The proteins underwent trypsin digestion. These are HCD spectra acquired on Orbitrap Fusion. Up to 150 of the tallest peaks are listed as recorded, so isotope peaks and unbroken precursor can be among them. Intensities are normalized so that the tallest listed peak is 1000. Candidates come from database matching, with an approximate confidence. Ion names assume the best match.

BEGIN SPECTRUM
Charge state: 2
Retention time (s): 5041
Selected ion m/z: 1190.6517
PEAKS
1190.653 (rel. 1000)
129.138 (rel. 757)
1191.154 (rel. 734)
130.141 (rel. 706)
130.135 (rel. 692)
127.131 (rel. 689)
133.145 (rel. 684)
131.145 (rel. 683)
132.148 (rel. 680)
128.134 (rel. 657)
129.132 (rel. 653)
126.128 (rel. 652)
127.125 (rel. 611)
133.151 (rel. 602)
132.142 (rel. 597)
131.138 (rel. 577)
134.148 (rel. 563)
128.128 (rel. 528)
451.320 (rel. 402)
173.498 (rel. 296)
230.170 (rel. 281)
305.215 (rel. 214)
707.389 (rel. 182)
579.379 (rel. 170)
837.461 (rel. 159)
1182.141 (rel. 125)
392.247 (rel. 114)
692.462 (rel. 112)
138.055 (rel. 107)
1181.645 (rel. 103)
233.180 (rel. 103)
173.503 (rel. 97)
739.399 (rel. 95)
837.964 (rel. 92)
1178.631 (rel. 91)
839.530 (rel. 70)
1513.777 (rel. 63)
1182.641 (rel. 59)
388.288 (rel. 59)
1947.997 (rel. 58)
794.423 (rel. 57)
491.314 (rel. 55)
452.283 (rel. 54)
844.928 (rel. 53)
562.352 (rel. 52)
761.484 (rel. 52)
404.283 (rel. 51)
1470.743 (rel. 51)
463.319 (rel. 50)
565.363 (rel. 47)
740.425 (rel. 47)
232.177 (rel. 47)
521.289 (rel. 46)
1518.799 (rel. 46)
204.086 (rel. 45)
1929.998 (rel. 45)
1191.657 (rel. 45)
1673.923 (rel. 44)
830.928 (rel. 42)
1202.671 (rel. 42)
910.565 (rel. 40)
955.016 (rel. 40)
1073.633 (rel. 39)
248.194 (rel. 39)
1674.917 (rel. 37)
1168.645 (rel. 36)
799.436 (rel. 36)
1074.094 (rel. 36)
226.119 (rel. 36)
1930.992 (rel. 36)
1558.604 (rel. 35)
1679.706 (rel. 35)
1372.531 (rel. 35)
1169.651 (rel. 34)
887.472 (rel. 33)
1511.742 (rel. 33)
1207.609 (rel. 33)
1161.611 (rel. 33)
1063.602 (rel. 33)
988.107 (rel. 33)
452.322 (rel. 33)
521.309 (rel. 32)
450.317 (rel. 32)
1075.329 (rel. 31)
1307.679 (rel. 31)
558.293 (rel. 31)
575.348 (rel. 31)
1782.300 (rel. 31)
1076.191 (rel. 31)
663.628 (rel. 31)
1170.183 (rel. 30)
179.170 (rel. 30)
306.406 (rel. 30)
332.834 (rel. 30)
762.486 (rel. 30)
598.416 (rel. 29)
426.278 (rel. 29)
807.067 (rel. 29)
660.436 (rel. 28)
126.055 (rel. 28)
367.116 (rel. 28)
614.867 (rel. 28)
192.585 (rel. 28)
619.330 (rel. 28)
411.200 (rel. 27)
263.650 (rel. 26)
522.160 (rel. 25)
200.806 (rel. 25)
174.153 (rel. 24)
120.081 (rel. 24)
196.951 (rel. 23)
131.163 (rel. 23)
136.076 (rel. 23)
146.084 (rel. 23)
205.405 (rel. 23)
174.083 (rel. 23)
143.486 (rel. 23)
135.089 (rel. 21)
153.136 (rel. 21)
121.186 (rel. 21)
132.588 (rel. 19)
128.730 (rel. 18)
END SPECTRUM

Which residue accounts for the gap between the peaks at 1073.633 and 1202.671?
The residue matching the gap of 129.038 is glutamate (E), residue mass 129.043.

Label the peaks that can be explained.
120.081 F immonium
126.128 reporter ion
127.125 reporter ion
127.131 reporter ion
128.128 reporter ion
128.134 reporter ion
129.132 reporter ion
129.138 reporter ion
130.135 reporter ion
130.141 reporter ion
131.138 reporter ion
131.145 reporter ion
132.142 reporter ion
132.148 reporter ion
133.145 reporter ion
133.151 reporter ion
134.148 reporter ion
136.076 Y immonium
305.215 intact tag
392.247 b1
451.320 y1
452.322 y1 iso1
463.319 a2
491.314 b2
562.352 y2-NH3
579.379 y2
692.462 y3
707.389 b4
794.423 b5
837.461 y11^2+
837.964 y11^2+ iso1
839.530 y4
844.928 b12^2+
910.565 y5
1063.602 b7
1073.633 y6
1161.611 b8-NH3
1178.631 b8
1181.645 p-H2O^2+
1182.141 p-H2O^2+ iso1
1182.641 p-H2O^2+ iso2
1190.653 p^2+
1191.154 p^2+ iso1
1191.657 p^2+ iso2
1202.671 y7
1307.679 b9
1470.743 b10
1673.923 y11
1674.917 y11 iso1
1929.998 b14
1930.992 b14 iso1

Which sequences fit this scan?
{"[+304.2071]-SVTDSIRDEYAFLQK[+304.2071]": "near certain"}

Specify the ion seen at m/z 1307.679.
Peak m/z 1307.679 -> b9: the first 9 residues (SVTDSIRDE), charge 1+.